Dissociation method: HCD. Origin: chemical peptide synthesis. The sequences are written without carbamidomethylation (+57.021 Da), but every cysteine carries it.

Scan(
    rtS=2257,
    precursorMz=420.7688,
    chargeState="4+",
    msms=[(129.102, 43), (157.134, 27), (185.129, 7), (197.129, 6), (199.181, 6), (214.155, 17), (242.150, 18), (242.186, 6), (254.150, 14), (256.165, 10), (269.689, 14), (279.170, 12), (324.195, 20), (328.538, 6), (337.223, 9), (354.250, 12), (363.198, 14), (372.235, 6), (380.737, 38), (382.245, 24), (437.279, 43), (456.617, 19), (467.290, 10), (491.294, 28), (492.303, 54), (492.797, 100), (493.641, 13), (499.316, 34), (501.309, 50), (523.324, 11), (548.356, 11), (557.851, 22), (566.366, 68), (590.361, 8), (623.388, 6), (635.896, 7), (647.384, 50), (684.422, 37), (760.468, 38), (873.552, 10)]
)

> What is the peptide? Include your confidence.
ALKPGVIQILGVKTSR - firm

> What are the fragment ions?
157.134: a2+, 185.129: b2+, 197.129: b4-NH3++, 214.155: int. IQ-CO, 242.150: int. IQ, 242.186: int. LK, 254.150: int. PGV, 324.195: y6++, 363.198: y3+, 372.235: y10+++, 380.737: y7++, 382.245: int. KPGV, 437.279: y8++, 456.617: y13+++, 491.294: y4+, 492.303: y9-H2O++, 492.797: y9-NH3++, 499.316: y14+++, 501.309: y9++, 548.356: b6-H2O+, 557.851: y10++, 566.366: b6+, 590.361: y5+, 635.896: y12++, 647.384: y6+, 684.422: y13++, 760.468: y7+, 873.552: y8+

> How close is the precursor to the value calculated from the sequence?
Error in ppm: +0.2 (calculated m/z 420.7687).

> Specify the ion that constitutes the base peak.
Peak m/z 492.797 -> y9-NH3++: the last 9 residues (QILGVKTSR), charge 2+ after loss of ammonia.

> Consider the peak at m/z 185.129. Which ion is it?
m/z 185.129 corresponds to b2+, i.e. the first 2 residues (AL), charge 1+.

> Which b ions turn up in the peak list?
b2 and b6.